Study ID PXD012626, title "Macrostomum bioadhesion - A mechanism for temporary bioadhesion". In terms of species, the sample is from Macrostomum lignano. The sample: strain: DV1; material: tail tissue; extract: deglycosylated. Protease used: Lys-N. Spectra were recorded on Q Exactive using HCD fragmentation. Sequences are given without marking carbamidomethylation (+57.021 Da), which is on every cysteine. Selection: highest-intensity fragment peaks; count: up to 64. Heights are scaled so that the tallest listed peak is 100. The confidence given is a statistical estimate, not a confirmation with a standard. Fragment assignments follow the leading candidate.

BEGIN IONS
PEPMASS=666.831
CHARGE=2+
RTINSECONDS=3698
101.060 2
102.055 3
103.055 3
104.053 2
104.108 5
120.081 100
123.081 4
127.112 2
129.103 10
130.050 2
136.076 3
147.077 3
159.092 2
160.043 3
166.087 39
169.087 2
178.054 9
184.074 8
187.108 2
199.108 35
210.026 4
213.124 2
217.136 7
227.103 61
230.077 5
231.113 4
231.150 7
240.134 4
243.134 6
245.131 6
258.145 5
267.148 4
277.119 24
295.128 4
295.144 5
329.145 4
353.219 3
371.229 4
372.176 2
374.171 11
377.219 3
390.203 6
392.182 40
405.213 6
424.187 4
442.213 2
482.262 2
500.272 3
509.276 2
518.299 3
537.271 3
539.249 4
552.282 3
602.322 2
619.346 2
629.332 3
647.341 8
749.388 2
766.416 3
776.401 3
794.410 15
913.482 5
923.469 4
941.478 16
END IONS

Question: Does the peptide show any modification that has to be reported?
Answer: Modifications to report: none.

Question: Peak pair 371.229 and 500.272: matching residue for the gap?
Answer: The residue matching the gap of 129.043 is glutamate (E), residue mass 129.043.

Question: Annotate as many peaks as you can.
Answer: 166.09 -> y1+ +F, 295.13 -> y2+ +E, 392.18 -> y3+ +P, 539.25 -> y4+ +F, 258.15 -> b2+ +KE, 371.23 -> b3+ +L, 500.27 -> b4+ +E, 647.34 -> b5+ +F, 794.41 -> b6+ +F, 941.48 -> b7+ +F, 277.12 -> y2-H2O+, 374.17 -> y3-H2O+, 240.13 -> b2-H2O+, 353.22 -> b3-H2O+, 482.26 -> b4-H2O+, 629.33 -> b5-H2O+, 776.40 -> b6-H2O+, 923.47 -> b7-H2O+, 619.35 -> a5+, 766.42 -> a6+, 913.48 -> a7+, 199.11 -> int(PE-CO), 227.10 -> int(PE), 243.13 -> int(EL), 245.13 -> int(FP), 267.15 -> int(FF-CO), 295.14 -> int(FF), 372.18 -> int(ELE), 390.20 -> int(LEF), 424.19 -> int(EFF), 442.21 -> int(FFF), 537.27 -> int(LEFF), 102.06 -> immonium E, 120.08 -> immonium F

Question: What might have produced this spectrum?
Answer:
#1 KELEFFFPEF	very strong, 99%

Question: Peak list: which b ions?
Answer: b2, b3, b4, b5, b6 and b7.

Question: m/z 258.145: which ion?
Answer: mz=258.145; ion=b2+; description=the first 2 residues (KE), charge 1+